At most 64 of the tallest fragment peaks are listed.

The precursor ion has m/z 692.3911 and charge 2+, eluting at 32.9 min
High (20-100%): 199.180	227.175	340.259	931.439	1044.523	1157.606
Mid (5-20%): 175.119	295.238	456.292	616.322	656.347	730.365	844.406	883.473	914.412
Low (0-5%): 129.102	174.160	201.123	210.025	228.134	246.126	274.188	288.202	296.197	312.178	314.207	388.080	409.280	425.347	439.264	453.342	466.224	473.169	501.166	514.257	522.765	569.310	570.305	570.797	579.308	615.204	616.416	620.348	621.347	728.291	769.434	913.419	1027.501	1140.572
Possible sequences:
  LIIISNNC(+57.02)PALR: confident
Modified residues: carbamidomethylation on C8; Protein match: 60S ribosomal protein L30, putative (BN1205_023410, B9PGL1); Taxon: Toxoplasma gondii
Fragment ions:
mz,ion
175.12,y1+
288.20,y2+
456.29,y4+
616.32,y5+
730.37,y6+
844.41,y7+
931.44,y8+
466.22,y8++
1044.52,y9+
522.77,y9++
1157.61,y10+
579.31,y10++
227.18,b2+
340.26,b3+
453.34,b4+
439.26,y4-NH3+
914.41,y8-NH3+
1027.50,y9-NH3+
514.26,y9-NH3++
1140.57,y10-NH3+
570.31,y10-H2O++
570.80,y10-NH3++
199.18,a2+
425.35,a4+
201.12,internal-IS
296.20,internal-IIS-H2O
314.21,internal-IIS

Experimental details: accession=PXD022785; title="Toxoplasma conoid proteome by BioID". The sample comes from Toxoplasma gondii RH. Sample conditions: strain: RH Δku80 TATi; material: tachyzoites; treatment: biotin; dose: 150 µM; time: 24 h; medium: ED1 medium in human foreskin fibroblasts; extract: streptavidin pulldown. enzyme=trypsin. Acquisition was done on Q Exactive.